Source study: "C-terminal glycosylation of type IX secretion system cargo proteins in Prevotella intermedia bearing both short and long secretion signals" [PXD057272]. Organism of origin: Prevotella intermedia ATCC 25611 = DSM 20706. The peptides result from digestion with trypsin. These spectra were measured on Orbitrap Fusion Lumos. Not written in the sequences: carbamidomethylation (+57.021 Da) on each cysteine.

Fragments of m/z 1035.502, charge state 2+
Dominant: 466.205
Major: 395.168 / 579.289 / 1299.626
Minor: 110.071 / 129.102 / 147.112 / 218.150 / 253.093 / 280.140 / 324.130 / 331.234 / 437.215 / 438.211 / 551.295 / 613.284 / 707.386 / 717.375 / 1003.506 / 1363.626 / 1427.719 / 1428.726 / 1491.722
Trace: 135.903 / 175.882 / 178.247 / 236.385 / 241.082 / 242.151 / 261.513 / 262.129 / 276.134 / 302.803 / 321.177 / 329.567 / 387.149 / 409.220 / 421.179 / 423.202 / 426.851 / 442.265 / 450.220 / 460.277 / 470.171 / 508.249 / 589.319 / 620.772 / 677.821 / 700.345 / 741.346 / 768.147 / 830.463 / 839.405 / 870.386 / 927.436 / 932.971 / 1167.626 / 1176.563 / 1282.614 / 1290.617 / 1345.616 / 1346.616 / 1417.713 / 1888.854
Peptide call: AAHDAIKPM[Oxidation]CEIQEELAK
Certainty: very high, 99%
Elemental formula: C87H144N24O30S2 | Theoretical neutral mass: 2068.9922 Da | Cleavages seen: 12 of 17 | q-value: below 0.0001 | Protein: Polyribonucleotide nucleotidyltransferase (pnp, A0A2G9IGZ6) | Protein's organism: Prevotella intermedia | Observed mass: 2068.989 Da | Order not fixed by the main ion series: A1-H3, P8-E11
Peak labels:
  110.071 Imm-H
  129.102 y1-18
  147.112 y1
  218.150 y2
  242.151 int IQ
  253.093 int HD
  262.129 b3-18
  280.140 b3
  324.130 int AHD
  331.234 y3
  387.149 int QEE
  395.168 b4
  437.215 int HDAI
  438.211 a5
  442.265 y4-18
  460.277 y4
  466.205 b5
  551.295 a6
  579.289 b6
  589.319 y5
  620.772 b11^2
  700.345 y6-17
  707.386 b7
  717.375 y6
  741.346 b13^2
  830.463 y7
  870.386 b15^2
  1003.506 precursor-64^2
  1299.626 y11-64
  1345.616 y11-18
  1346.616 y11-18 M+1
  1363.626 y11
  1427.719 y12-64
  1428.726 y12-64 M+1
  1491.722 y12